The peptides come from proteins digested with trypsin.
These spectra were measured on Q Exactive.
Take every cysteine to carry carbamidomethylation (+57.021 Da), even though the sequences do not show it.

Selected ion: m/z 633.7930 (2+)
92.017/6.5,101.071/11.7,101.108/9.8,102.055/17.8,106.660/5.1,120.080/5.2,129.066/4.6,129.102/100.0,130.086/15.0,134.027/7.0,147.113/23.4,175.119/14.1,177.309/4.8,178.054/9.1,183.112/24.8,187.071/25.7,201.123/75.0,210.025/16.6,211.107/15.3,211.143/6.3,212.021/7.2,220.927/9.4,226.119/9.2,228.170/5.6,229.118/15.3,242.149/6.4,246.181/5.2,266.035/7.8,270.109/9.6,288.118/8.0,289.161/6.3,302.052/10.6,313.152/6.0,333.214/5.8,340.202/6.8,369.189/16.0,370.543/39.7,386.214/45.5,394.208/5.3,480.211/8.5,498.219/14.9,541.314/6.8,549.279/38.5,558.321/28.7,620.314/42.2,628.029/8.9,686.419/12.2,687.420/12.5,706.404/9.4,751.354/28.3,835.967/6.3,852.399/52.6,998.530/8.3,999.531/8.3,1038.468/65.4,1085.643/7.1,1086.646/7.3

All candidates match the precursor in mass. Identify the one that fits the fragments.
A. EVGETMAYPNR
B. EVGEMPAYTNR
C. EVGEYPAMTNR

A, that is, EVGETMAYPNR.

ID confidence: secure
Assignments: y1 at 175.119; y2 at 289.161; y3 at 386.214; y4 at 549.279; y5 at 620.314; y6 at 751.354; y7 at 852.399; y9 at 1038.468; b2 at 229.118; y3-NH3 at 369.189; b2-H2O at 211.107; b5-H2O at 498.219; a1 at 102.055; a2 at 201.123; int GE at 187.071; int GET-H2O at 270.109; int GET at 288.118